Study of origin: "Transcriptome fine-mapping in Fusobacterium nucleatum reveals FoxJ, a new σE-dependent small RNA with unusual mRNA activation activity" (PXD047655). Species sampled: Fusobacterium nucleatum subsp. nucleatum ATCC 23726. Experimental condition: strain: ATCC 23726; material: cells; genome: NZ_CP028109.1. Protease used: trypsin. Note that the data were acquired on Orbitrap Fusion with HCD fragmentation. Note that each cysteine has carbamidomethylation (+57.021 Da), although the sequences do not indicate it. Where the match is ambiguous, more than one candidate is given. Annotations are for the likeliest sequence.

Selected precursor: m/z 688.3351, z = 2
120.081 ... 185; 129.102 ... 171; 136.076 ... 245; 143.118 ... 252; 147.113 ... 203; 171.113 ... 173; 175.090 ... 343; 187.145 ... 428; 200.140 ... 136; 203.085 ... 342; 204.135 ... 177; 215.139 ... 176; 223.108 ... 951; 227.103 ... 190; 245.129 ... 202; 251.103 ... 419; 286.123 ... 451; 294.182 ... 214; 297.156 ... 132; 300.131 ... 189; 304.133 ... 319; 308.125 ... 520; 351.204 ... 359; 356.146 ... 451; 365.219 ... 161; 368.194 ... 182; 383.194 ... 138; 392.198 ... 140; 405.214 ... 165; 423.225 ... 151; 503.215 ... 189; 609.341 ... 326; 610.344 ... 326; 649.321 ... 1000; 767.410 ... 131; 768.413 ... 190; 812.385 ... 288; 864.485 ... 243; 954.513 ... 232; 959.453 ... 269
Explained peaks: y(1) +K = 147.11, y(2) +F = 294.18, y(3) +E = 423.23, y(5) +PE = 649.32, y(6) +Y = 812.39, y(7) +F = 959.45, b(2) +MA = 203.09, b(3) +T = 304.13, y(1)-H2O = 129.10, y(3)-H2O = 405.21, b(3)-H2O = 286.12, a(2) = 175.09, int. PEE = 356.15, int. PEEF = 503.22, Imm-F = 120.08, Imm-Y = 136.08
Peptide candidates:
#1 MATIFYPEEFK [almost certain, 99%]
Modifications: none; Calculated monoisotopic mass: 1374.6530 Da; Error: +1.9 ppm; Explained intensity: 44%; Bonds covered: 8 of 10; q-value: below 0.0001; Observed mass: 1374.656 Da; Residues the ladder does not order: M1-A2, P7-E8
Probably co-isolated: SYGISVGTPFFAK/2 at m/z 687.36, with b(2) = 251.10, b(3) = 308.13, y(3) = 365.22, y(5) = 609.34, y(7) = 767.41